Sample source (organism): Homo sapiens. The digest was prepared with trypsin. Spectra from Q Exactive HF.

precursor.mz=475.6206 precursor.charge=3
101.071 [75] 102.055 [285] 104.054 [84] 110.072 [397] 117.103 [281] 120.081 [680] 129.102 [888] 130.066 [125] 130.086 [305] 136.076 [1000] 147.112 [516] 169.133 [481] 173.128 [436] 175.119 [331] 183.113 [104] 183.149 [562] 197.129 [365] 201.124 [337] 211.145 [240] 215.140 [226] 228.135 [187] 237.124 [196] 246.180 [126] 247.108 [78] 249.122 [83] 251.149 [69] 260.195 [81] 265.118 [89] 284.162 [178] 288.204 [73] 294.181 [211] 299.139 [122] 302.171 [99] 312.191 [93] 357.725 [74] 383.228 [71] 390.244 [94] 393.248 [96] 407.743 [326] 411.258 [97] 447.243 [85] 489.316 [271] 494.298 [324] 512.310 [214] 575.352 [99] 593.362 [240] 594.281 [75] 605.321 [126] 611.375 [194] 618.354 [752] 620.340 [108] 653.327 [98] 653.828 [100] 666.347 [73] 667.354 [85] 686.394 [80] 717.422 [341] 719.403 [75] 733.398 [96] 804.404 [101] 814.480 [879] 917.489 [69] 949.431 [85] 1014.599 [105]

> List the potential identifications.
PITVTVPVEVSRK
Certainty: high

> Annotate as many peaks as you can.
- 129.102: y1-18
- 814.480: y7
- 618.354: y5
- 183.149: a2
- 147.112: y1
- 717.422: y6
- 407.743: y7^2
- 494.298: b5-18
- 130.086: y1-17
- 102.055: imm. E
- 489.316: y4
- 593.362: b6-18
- 211.145: b2
- 512.310: b5
- 294.181: b3-18
- 611.375: b6
- 284.162: int TVT-18
- 1014.599: y9
- 302.171: int TVT
- 411.258: b4
- 393.248: b4-18
- 390.244: y3
- 312.191: b3

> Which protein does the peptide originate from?
Clusterin (CLU, P10909), residues 414 to 426.

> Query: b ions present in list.
b2, b3, b4, b5 and b6.